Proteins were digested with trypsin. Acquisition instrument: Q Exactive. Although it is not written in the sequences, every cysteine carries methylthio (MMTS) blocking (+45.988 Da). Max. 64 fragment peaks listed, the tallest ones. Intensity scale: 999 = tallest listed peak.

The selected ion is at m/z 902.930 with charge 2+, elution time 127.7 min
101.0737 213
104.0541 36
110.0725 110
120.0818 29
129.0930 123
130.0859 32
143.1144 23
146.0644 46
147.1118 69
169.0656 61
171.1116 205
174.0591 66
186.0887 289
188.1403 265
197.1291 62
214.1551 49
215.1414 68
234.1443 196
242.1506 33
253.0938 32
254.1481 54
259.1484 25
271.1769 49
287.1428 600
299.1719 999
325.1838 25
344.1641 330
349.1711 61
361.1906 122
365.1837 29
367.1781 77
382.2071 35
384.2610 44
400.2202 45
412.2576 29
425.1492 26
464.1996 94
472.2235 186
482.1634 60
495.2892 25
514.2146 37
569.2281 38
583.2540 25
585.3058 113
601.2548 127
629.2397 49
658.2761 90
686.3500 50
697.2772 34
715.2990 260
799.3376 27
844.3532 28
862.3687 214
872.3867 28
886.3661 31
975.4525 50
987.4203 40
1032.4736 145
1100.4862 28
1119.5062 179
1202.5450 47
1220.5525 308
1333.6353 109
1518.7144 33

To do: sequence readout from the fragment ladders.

A neutral mass of 1803.845 Da follows from the precursor at m/z 902.930 with charge 2+.

y series read C-terminus first; origin at water plus a proton (19.018):
y1 147.1118: +128.0940 = K
y2 234.1443: +87.0325 = S
y3 349.1711: +115.0268 = D
y4 464.1996: +115.0285 = D
y5 601.2548: +137.0552 = H
y6 658.2761: +57.0213 = G
y7 715.2990: +57.0229 = G
y8 862.3687: +147.0697 = F
y9 975.4525: +113.0838 = L/I
y10 1032.4736: +57.0211 = G
y11 1119.5062: +87.0326 = S
y12 1220.5525: +101.0463 = T
y13 1333.6353: +113.0828 = L/I
y15 1518.7144: +185.0791 = a gap that could be A + N, or G + Q
Step from the final y ion to the whole peptide (MH+): 286.14 = a gap of unknown composition

b series read N-terminus first; origin at a proton (1.007):
b1 174.0591: +173.0518 = M with the terminal +42.01
b2 287.1428: +113.0837 = L/I
b3 344.1641: +57.0213 = G
b4 472.2235: +128.0594 = Q
b5 585.3058: +113.0823 = L/I
b6 686.3500: +101.0442 = T

Match = [+42.0106]-MIGQITSGLFGGHDDSK, mass (calc.) = 1803.846 Da. Telling L from I takes more than these masses.

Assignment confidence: 0.99
Peak identities: {"imm. M": 104.0541, "imm. H": 110.0725, "imm. F": 120.0818, "y1-NH3+": 130.0859, "a1+": 146.0644, "y1+": 147.1118, "int. IG": 171.1116, "b1+": 174.0591, "int. GQ": 186.0887, "int. QI-CO": 214.1551, "y2+": 234.1443, "int. QI": 242.1506, "int. HD": 253.0938, "a2+": 259.1484, "b2+": 287.1428, "int. IGQ": 299.1719, "b3+": 344.1641, "y3+": 349.1711, "int. GQIT": 400.2202, "int. IGQI": 412.2576, "y4+": 464.1996, "b4+": 472.2235, "b5+": 585.3058, "y5+": 601.2548, "y6+": 658.2761, "b6+": 686.3500, "y7+": 715.2990, "y8-H2O+": 844.3532, "y8+": 862.3687, "y9+": 975.4525, "y10+": 1032.4736, "y11+": 1119.5062, "y12-H2O+": 1202.5450, "y12+": 1220.5525, "y13+": 1333.6353, "y15+": 1518.7144}